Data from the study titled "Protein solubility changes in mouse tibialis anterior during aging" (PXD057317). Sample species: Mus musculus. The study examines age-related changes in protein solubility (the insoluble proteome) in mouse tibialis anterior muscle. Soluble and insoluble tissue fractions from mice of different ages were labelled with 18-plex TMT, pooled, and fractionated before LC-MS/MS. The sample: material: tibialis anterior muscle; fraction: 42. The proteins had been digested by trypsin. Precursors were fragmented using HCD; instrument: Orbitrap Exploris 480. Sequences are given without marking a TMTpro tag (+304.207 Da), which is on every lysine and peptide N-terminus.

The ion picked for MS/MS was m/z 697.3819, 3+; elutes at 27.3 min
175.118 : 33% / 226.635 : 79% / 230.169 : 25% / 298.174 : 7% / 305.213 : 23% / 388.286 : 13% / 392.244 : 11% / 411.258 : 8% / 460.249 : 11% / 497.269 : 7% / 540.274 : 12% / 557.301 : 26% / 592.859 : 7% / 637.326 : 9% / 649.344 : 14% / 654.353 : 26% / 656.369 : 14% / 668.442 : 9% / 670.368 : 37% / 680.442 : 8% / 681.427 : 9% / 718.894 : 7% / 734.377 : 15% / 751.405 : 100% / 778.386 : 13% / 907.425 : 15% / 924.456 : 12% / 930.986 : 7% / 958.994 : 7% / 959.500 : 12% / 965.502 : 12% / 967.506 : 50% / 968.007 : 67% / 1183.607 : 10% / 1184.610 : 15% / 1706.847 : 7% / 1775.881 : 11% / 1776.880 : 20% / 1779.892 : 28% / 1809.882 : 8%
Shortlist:
1. SQEEEKPPPPSTR	99%
Mods: only the fixed ones
Molecular formula: C78[13C]14H150N20[15N]4O30
Mass error: -3.0 ppm
Matched intensity: 44%
Bonds covered: 9 of 12
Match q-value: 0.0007
Residues whose order the peaks leave open: Q2-E3, P10-T12
Peak annotations: 175.12 is y1 | 460.25 is y4 | 557.30 is y5 | 654.35 is y6 | 751.41 is y7 | 392.24 is b1 | 649.34 is b3 | 778.39 is b4 | 907.43 is b5 | 670.37 is b6++ | 718.89 is b7++ | 540.27 is y5-NH3 | 637.33 is y6-NH3 | 734.38 is y7-NH3 | 305.21 is intact tag